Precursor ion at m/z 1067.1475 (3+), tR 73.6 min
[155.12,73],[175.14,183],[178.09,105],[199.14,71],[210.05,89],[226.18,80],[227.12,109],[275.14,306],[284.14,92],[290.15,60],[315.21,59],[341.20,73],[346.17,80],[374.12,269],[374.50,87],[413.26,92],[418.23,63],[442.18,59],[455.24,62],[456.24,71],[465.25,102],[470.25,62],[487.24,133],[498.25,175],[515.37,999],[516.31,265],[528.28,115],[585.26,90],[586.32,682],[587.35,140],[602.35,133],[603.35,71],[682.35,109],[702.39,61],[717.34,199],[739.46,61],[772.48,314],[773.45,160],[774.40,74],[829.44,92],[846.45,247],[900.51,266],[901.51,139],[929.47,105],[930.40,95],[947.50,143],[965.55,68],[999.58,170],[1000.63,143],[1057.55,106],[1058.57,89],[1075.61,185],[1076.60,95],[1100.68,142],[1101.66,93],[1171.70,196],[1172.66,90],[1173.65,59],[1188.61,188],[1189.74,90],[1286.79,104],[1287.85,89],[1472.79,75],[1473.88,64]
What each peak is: 175.14 = y1, 275.14 = b2, 290.15 = y2, 346.17 = a3, 374.12 = b3, 418.23 = y3, 470.25 = b4-NH3, 487.24 = b4, 498.25 = y4-NH3, 515.37 = y4, 516.31 = y4 13C, 586.32 = y5, 587.35 = y5 13C, 602.35 = b5, 717.34 = b6, 772.48 = y6, 773.45 = y6 13C, 846.45 = b7, 900.51 = y7, 901.51 = y7 13C, 929.47 = b8-H2O, 947.50 = b8, 999.58 = y8, 1057.55 = b9-H2O, 1058.57 = b9-H2O 13C, 1075.61 = b9, 1076.60 = b9 13C, 1100.68 = y9, 1101.66 = y9 13C, 1171.70 = y10, 1172.66 = y10 13C, 1188.61 = b10, 1189.74 = b10 13C, 1286.79 = y11, 1287.85 = y11 13C, 1472.79 = y13, 1473.88 = y13 13C
Proposed peptides:
1) (cam)-C(cam)GVLDDETQLAGGAGPEGEDATVQWAPQDR: 0.75
Observed mass: 3198.421 Da

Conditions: The protease here was trypsin. The peptide ions were fragmented by HCD. The fragment scans are low resolution (about ±0.5 m/z).